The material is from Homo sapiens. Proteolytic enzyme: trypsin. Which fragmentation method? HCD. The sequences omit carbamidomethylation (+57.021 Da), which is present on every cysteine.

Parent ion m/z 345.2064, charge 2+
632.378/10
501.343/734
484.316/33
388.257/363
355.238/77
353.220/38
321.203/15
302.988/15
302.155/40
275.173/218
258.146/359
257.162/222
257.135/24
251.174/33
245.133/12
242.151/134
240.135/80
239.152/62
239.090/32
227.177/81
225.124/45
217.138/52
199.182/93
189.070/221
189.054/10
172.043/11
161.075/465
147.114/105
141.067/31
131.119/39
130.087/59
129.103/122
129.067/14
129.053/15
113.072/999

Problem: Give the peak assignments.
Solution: y1 +K (147.114), y2 +Q (275.173), y3 +L (388.257), y4 +L (501.343), y4^2 (251.174), y5 +M (632.378), b2 +GM (189.070), b3 +L (302.155), y1-H2O (129.103), y1-NH3 (130.087), y2-H2O (257.162), y2-NH3 (258.146), y4-NH3 (484.316), a2 (161.075), internal LL-CO (199.182), internal ML-CO (217.138), internal LL (227.177), internal LQ (242.151), internal ML (245.133), internal LLQ (355.238)

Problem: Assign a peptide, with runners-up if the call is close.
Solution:
1. GMLLQK [99%]